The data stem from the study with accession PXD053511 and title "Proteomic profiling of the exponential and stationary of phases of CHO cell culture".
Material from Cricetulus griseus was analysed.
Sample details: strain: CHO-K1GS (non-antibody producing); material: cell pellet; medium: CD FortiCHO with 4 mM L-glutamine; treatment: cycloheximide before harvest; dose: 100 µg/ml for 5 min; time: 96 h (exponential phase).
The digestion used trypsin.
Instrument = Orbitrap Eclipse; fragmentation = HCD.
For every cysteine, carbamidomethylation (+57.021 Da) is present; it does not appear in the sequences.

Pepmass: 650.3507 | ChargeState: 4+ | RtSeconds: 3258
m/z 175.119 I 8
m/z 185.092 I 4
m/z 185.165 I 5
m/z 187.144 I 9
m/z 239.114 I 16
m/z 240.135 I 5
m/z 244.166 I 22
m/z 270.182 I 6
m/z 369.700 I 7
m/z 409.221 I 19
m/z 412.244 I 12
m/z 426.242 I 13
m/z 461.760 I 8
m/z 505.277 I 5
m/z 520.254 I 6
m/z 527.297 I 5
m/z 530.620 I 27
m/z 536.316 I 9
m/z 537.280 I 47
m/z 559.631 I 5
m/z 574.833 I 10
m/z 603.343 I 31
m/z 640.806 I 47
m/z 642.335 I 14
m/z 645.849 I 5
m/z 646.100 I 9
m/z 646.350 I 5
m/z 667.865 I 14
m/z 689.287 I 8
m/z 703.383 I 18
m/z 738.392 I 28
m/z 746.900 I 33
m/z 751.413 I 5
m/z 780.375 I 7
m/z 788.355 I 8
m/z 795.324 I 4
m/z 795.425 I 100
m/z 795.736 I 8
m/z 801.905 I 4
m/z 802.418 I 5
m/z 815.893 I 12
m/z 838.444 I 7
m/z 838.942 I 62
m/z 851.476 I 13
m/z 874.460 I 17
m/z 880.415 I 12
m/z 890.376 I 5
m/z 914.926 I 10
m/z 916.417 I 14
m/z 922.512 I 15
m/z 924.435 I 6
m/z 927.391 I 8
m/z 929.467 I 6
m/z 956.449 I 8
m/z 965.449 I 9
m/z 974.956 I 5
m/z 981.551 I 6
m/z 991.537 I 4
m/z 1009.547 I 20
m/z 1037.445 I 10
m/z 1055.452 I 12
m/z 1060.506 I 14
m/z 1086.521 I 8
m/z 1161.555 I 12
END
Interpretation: AADRLPNLASPSAEGPPRPSLGTAPR
Confidence: 0.90
Mods: none | Theoretical neutral mass: 2597.3674 Da | Precursor error: +2.4 ppm | Cleavages seen: 11 of 25 | Protein's organism: Cricetulus griseus | Residues the ladder does not order: A1-L5, P6-N7, P16-P25
Assigned peaks: 795.425 -> y16++; 838.942 -> y17++; 746.900 -> y15++; 603.343 -> y12++; 738.392 -> b7+; 530.620 -> y16+++; 1009.547 -> b10+; 703.383 -> y14++; 874.460 -> y18++; 922.512 -> b9+; 667.865 -> y13++; 851.476 -> b8+; 426.242 -> b8++; 574.833 -> y11++; 646.100 -> p-NH3++++; 461.760 -> b9++; 175.119 -> y1+; 369.700 -> b7++; 981.551 -> a10+; 646.350 -> p-NH3++++ 13C; 559.631 -> y17+++; 505.277 -> b10++; 645.849 -> p-H2O++++; 527.297 -> b5+; 185.092 -> internal SP; 991.537 -> b10-H2O+